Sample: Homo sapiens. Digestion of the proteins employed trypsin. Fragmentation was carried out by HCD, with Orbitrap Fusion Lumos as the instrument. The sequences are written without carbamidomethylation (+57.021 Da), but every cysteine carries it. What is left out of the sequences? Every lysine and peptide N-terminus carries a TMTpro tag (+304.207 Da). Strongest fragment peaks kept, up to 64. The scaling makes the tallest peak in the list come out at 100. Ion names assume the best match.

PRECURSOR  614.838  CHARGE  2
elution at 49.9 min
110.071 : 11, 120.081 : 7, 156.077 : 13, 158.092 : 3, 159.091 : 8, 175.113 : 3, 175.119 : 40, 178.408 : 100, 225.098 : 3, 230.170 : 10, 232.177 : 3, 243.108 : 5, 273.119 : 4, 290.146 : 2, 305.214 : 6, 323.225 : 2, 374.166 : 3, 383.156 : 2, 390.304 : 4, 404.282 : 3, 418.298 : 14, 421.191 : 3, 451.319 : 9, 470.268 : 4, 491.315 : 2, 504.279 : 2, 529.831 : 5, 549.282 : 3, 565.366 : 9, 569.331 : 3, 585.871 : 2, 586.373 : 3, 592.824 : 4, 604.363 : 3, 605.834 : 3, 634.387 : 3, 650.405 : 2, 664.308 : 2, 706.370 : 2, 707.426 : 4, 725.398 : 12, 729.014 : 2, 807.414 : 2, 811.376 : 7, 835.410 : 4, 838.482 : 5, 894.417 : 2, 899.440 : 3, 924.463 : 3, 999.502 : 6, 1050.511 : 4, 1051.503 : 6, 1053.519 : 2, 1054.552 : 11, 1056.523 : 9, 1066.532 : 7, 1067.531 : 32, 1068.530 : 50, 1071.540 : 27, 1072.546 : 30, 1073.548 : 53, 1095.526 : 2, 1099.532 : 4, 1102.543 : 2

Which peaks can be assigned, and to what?
175.12 y1 +R | 290.15 y2 +D | 504.28 y4 +LT | 664.31 y5 +C | 811.38 y6 +F | 418.30 b1 +L | 565.37 b2 +F | 725.40 b3 +C | 838.48 b4 +L | 1054.55 b6 +TD | 158.09 y1-NH3 | 273.12 y2-NH3 | 374.17 y3-NH3 | 390.30 a1 | 605.83 precursor-H2O^2 | 421.19 FCL internal | 120.08 imm F | 305.21 tag ion

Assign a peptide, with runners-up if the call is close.
LFCLTDR
ID confidence: confident

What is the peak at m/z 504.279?
The peak at m/z 504.279 comes from y4, that is, the last 4 residues (LTDR), charge 1+.

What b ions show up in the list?
b1, b2, b3, b4 and b6.

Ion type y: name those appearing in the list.
y1, y2, y4, y5 and y6.